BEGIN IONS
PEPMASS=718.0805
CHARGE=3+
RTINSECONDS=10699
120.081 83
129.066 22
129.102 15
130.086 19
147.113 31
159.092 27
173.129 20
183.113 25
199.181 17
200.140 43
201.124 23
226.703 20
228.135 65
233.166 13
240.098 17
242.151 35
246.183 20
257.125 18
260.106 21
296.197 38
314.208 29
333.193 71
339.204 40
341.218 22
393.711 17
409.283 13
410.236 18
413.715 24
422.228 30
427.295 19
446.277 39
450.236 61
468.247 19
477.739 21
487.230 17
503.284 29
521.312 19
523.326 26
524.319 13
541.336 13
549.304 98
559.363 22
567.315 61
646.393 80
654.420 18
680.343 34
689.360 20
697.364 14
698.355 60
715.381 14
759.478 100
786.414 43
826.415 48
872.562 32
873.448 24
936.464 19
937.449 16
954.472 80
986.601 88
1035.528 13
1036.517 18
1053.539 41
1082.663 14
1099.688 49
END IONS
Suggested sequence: EPLQVMQQVLNIISLLWK
Chance of being right: 99%
Competing matches: -
Mods: none
Molecular formula: C100H166N24O26S
Calculated mass: 2151.2126 Da
Mass error: +3.3 ppm
Explained intensity: 73%
Source protein: Testis-expressed protein 10 (TEX10, Q9NXF1)
Protein positions: 351-368
Taxon: Homo sapiens
Measured neutral mass: 2151.220 Da
Order taken from the database: E1-Q4
Interpreted peaks:
759.478  y6
549.304  b5-H2O
986.601  y8
954.472  b8
646.393  y5
333.193  y2
228.135  int(QV)
567.315  b5
450.236  b4-H2O
698.355  b6
1099.688  y9
826.415  b7
200.140  int(QV-CO)
1053.539  b9
339.204  int(PLQ)
446.277  y3
296.197  int(IIS-H2O)
242.151  int(LQ)
680.343  b6-H2O
872.562  y7
147.113  y1
314.208  int(IIS)
159.092  imm(W)
183.113  int(IS-H2O)
201.124  int(IS)
341.218  int(LQV)
559.363  y4
260.106  int(MQ)
173.129  int(IS-CO)
130.086  y1-NH3
936.464  b8-H2O
468.247  b4
427.295  int(IISL)
1036.517  b9-NH3
257.125  int(QQ)
937.449  b8-NH3
129.102  y1-H2O
1082.663  y9-NH3
1035.528  b9-H2O

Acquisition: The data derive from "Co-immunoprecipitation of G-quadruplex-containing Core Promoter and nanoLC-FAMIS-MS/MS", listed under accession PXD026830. Material from Homo sapiens was analysed. The study asks how G-quadruplex structures in core promoter DNA influence transcription by identifying nuclear proteins that bind a biotin-labeled G4-forming core promoter DNA. Pull-downs with HEK293T nuclear extract were done with or without the G4-stabilizing ligand TMPyP4 (20 µM). Sample conditions: strain: HEK293T; material: nuclear extract; extract: pull-down with biotinylated G4-containing core promoter DNA; treatment: TMPyP4; dose: 20 µM. The digesting enzyme was trypsin. Instrument = Orbitrap Exploris 480; fragmentation = HCD.